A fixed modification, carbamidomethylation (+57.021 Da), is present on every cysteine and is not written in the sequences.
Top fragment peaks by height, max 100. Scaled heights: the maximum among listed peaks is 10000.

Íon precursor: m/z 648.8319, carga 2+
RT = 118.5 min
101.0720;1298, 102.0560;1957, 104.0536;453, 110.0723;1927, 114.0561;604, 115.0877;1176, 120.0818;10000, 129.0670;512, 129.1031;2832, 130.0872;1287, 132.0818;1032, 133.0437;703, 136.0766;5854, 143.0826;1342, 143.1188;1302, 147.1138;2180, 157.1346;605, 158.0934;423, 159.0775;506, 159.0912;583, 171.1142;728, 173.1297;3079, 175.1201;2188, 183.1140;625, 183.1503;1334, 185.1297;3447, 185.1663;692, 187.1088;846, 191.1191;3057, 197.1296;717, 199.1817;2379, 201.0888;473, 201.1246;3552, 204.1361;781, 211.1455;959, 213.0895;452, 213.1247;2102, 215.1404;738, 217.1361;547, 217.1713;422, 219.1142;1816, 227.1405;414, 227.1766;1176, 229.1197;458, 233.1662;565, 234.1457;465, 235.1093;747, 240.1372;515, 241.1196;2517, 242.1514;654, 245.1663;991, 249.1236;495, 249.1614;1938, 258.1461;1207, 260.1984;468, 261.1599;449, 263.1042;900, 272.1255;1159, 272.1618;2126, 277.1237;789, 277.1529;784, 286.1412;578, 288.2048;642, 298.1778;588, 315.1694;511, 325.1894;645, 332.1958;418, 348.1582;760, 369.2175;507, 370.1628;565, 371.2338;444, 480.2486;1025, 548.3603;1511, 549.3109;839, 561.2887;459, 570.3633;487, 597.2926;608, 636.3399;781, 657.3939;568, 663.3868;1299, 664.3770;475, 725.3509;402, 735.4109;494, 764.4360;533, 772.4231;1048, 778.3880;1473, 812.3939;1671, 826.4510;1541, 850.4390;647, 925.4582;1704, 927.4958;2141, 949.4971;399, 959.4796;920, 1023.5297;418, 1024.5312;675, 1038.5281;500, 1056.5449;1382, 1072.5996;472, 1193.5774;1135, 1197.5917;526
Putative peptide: AFEVDVGVFEGK
Confidence: very high
Runners-up: nothing close
Chemical formula: C60H89N13O19
Theoretical neutral mass: 1295.6398 Da
Matched intensity: 26%
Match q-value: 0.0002
Protein match: Mitochondrial 37S ribosomal protein PET123 (CAALFM_C600550WA, Q59NG6)
Organism: Candida albicans
Residues the ladder does not order: A1-F2, G7-V8, F9-E10
Annotation: 102.0560 (immonium E), 120.0818 (immonium F), 129.1031 (y1-18), 130.0872 (y1-17), 147.1138 (y1), 187.1088 (y2-17), 191.1191 (a2), 204.1361 (y2), 219.1142 (b2), 272.1255 (int(DVG)), 315.1694 (y3-18), 348.1582 (b3), 480.2486 (y4), 636.3399 (y6), 735.4109 (y7), 850.4390 (y8), 949.4971 (y9)

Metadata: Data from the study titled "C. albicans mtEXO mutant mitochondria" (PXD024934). The biological material was derived from Candida albicans. Digestion of the proteins employed trypsin. MS/MS on LTQ Orbitrap Elite, fragmentation by HCD.